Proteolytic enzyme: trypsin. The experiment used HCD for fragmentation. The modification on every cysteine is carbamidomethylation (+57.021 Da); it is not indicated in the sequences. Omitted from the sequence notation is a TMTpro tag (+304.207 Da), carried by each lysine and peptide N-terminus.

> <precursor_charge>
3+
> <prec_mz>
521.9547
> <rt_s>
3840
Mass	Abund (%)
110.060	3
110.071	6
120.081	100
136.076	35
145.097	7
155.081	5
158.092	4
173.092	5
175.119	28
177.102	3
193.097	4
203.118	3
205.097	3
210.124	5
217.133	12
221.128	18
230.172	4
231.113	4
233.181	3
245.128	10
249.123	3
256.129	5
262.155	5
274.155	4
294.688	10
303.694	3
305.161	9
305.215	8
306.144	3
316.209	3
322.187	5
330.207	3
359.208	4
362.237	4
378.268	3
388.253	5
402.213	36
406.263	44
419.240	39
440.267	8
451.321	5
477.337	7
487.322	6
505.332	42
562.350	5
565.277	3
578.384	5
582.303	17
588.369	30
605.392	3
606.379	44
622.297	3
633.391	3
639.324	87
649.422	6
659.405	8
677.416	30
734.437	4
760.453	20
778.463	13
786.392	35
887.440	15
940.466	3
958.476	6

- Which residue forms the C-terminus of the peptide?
  Arginine, written R.

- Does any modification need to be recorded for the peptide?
  No modification to report.

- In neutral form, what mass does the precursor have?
  The calculation (m/z − 1.00728) × 3 returns 1562.842 Da.

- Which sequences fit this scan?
    TVTATFGYPFR, 0.99

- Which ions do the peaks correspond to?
  175.119 is y1 +R, 322.187 is y2 +F, 419.240 is y3 +P, 210.124 is y3(2+), 582.303 is y4 +Y, 639.324 is y5 +G, 786.392 is y6 +F, 887.440 is y7 +T, 958.476 is y8 +A, 406.263 is b1 +T, 505.332 is b2 +V, 606.379 is b3 +T, 677.416 is b4 +A, 778.463 is b5 +T, 158.092 is y1-NH3, 305.161 is y2-NH3, 402.213 is y3-NH3, 565.277 is y4-NH3, 622.297 is y5-NH3, 940.466 is y8-H2O, 487.322 is b2-H2O, 588.369 is b3-H2O, 659.405 is b4-H2O, 760.453 is b5-H2O, 378.268 is a1, 477.337 is a2, 578.384 is a3, 649.422 is a4, 145.097 is internal TA-CO, 155.081 is internal TA-H2O, 173.092 is internal TA, 177.102 is internal FG-CO, 205.097 is internal FG, 217.133 is internal PF-CO, 221.128 is internal TF-CO, 231.113 is internal TF-H2O, 245.128 is internal PF, 249.123 is internal TF, 306.144 is internal TFG, 120.081 is imm(F), 136.076 is imm(Y), 305.215 is tag ion

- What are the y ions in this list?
  y1, y2, y3, y4, y5, y6, y7 and y8.

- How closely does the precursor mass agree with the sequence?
  Computed m/z 521.9545, giving +0.3 ppm error.